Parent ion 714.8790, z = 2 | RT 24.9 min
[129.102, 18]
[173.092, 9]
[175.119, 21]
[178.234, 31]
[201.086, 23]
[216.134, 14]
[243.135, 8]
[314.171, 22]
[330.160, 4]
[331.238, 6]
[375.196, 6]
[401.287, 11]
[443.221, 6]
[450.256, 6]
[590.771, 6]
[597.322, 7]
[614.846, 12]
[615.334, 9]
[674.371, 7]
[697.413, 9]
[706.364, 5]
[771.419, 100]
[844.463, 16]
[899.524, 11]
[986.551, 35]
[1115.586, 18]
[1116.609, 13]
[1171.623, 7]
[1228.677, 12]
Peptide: AELESKPWIAER
Confidence in the match: very high, 99%
Modified residues: none; Formula: C64H101N17O20; Monoisotopic mass: 1427.7409 Da; Backbone bonds with an ion: 8 of 11
Assignments: 173.092 a2 | 175.119 y1 | 201.086 b2 | 216.134 int SK | 243.135 int EL | 314.171 b3 | 375.196 y3 | 443.221 b4 | 450.256 y7++ | 614.846 y10++ | 674.371 y5 | 706.364 precursor-NH3++ | 771.419 y6 | 899.524 y7 | 986.551 y8 | 1115.586 y9 | 1228.677 y10

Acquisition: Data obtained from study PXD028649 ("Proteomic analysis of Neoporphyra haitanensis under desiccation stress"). Source species: Pyropia haitanensis. Sample conditions: material: thalli; treatment: desiccation to 5% relative water content. The protease used was trypsin. Instrument and fragmentation method: Orbitrap Fusion Lumos, HCD.